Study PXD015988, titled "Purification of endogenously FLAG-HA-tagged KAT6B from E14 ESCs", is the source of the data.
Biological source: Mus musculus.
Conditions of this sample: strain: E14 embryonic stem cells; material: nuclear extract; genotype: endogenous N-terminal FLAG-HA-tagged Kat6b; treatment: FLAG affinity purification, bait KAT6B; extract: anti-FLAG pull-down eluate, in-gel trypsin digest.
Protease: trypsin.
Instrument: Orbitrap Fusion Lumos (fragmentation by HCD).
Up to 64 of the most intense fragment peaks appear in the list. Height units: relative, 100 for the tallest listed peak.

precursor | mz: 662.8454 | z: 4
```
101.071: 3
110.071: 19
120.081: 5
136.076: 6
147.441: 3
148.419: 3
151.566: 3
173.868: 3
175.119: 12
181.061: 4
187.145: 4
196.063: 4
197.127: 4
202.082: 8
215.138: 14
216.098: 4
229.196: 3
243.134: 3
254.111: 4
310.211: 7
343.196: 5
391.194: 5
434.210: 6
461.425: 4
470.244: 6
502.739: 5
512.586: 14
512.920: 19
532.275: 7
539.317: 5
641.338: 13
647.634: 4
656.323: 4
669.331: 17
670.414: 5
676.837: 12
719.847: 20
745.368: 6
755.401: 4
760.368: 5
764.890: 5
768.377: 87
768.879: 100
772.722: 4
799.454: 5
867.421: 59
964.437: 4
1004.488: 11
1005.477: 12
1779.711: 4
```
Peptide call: LTITQLESNIPSSFLHPNWASHR (good)
Calculated monoisotopic mass: 2647.3507 Da
Precursor mass error: +0.7 ppm
Explained intensity: 79%
Bond coverage: 10 of 22
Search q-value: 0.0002
Protein: Bromodomain PHD finger transcription factor (Bptf, A2A654)
Protein positions: 920-942
Protein's organism: Mus musculus
Stretches of unproven order: L1-T2, I3-L6, S8-I10, S12-L15, P17-N18, A20-H22
Fragment matches: 101.071 [imm Q], 110.071 [imm H], 120.081 [imm F], 175.119 [y(1)], 187.145 [a(2)], 197.127 [b(2)-18], 202.082 [int. SN], 215.138 [b(2)], 243.134 [int. LE], 310.211 [b(3)-18], 343.196 [int. ITQ], 434.210 [y(7)^2+], 470.244 [y(4)], 502.739 [y(8)^2+], 512.586 [y(13)^3+], 512.920 [y(13)^3+ iso1], 532.275 [int. PSSFL], 539.317 [b(5)-18], 656.323 [y(5)], 669.331 [int. PSSFLH], 670.414 [b(6)], 719.847 [y(12)^2+], 768.377 [y(13)^2+], 768.879 [y(13)^2+ iso1], 799.454 [b(7)], 867.421 [y(7)], 1004.488 [y(8)]